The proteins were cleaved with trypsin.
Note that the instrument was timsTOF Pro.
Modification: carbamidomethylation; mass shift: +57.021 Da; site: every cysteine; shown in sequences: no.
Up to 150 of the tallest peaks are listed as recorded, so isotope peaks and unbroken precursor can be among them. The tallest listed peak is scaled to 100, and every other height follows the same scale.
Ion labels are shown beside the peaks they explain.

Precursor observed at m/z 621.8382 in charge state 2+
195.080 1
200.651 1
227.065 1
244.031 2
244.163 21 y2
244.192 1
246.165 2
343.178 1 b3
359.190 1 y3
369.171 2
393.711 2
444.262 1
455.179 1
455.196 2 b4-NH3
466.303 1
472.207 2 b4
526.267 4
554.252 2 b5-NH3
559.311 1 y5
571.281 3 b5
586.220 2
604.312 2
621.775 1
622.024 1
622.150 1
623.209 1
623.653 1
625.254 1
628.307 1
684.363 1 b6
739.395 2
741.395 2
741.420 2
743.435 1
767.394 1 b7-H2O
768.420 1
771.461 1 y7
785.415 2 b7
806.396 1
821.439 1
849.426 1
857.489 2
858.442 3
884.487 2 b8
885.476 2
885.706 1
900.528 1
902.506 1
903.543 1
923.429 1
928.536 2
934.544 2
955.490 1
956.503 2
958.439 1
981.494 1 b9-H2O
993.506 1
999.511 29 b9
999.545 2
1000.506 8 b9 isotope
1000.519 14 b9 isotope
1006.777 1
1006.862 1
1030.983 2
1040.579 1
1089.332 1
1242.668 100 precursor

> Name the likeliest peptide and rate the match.
GEREVLTVDPK
Assignment confidence: 0.99

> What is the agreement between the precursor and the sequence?
Taking 621.8381 as the calculated m/z, the error equals +0.2 ppm.

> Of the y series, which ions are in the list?
y2, y3, y5 and y7.

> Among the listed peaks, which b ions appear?
b3, b4, b5, b6, b7, b8 and b9.